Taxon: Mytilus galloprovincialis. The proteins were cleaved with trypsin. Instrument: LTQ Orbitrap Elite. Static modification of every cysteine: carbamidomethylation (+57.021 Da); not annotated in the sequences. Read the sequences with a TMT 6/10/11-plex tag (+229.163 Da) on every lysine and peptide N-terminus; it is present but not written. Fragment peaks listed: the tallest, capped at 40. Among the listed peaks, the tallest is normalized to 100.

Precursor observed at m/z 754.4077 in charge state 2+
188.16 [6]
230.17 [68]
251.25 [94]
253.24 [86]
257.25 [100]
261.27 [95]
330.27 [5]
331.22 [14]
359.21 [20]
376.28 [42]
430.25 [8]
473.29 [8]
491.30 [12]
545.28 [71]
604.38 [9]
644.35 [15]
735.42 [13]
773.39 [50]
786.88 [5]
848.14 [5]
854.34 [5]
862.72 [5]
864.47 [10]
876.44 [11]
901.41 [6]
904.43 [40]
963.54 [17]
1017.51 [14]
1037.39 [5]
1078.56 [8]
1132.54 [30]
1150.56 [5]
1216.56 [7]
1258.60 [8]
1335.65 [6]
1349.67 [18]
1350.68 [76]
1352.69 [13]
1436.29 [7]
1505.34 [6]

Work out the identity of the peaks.
376.28 -> y1 +K; 491.30 -> y2 +D; 604.38 -> y3 +I; 735.42 -> y4 +M; 864.47 -> y5 +E; 963.54 -> y6 +V; 1078.56 -> y7 +D; 359.21 -> b1 +E; 430.25 -> b2 +A; 545.28 -> b3 +D; 644.35 -> b4 +V; 773.39 -> b5 +E; 904.43 -> b6 +M; 1017.51 -> b7 +I; 1132.54 -> b8 +D; 473.29 -> y2-18; 331.22 -> a1; 876.44 -> a6; 230.17 -> intact tag

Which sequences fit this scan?
EADVEMIDK
How sure: very strong

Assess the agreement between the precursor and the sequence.
The calculated m/z is 754.4075, so the error is +0.2 ppm.